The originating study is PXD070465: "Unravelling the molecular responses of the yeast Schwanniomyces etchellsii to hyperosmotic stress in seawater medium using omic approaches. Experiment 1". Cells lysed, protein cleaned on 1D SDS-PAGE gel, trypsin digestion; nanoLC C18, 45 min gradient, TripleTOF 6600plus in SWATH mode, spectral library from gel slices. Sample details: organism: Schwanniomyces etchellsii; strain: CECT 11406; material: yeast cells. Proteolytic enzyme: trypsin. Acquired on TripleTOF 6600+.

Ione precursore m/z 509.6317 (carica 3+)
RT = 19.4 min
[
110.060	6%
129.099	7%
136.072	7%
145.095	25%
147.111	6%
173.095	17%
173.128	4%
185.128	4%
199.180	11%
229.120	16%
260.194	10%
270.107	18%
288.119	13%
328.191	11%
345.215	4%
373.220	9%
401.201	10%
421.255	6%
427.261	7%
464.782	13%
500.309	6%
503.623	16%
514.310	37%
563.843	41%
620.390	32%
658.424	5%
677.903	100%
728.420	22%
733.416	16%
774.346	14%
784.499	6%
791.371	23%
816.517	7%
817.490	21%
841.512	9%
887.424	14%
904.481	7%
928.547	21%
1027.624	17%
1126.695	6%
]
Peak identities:
677.903: y13^2+
563.843: y11^2+
514.310: y10^2+
620.390: y12^2+
145.095: a2
728.420: y14^2+
928.547: y9
270.107: b3-H2O
1027.624: y10
173.095: b2
503.623: precursor-H2O^3+
288.119: b3
464.782: y9^2+
401.201: b4
260.194: y2
841.512: y8
147.111: y1
421.255: y8^2+
784.499: y7
1126.695: y11
Call: ATDLVVSGPGKLELK (confidence 99%)
Modified residues: none
Theoretical neutral mass: 1525.8716 Da
Precursor error: +1.1 ppm
Share of listed intensity explained: 68%
Bonds covered: 10 of 14
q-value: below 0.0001
Order taken from the database: P9-E13